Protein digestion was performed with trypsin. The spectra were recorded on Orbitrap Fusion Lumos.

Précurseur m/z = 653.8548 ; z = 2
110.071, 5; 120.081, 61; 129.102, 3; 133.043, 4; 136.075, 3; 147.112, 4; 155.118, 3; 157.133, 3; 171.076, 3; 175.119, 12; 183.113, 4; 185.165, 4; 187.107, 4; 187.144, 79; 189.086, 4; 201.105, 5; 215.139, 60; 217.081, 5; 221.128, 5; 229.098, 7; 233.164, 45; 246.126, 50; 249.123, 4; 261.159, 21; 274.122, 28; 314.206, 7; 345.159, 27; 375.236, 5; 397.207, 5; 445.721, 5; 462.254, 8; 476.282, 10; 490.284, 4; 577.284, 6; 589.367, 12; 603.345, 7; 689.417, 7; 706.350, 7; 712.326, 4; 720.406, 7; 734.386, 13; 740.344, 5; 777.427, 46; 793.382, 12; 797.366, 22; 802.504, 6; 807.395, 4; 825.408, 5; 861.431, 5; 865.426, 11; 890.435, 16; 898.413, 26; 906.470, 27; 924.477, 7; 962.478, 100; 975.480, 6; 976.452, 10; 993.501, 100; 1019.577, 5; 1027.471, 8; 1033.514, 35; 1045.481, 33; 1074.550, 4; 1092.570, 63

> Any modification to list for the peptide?
None to report.

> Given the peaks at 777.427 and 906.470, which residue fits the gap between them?
Taking the difference yields 129.043, in agreement with glutamate (E), residue mass 129.043.

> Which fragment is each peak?
175.119 = y1 | 375.236 = y3 | 476.282 = y4 | 589.367 = y5 | 720.406 = y6 | 777.427 = y7 | 906.470 = y8 | 993.501 = y9 | 1092.570 = y10 | 215.139 = b2 | 314.206 = b3 | 1074.550 = y10-H2O | 187.144 = a2

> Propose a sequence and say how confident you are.
* TLVSEGMLTSLR (99%)

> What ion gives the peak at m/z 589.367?
Peak at m/z 589.367, assigned y5: the last 5 residues (LTSLR), charge 1+.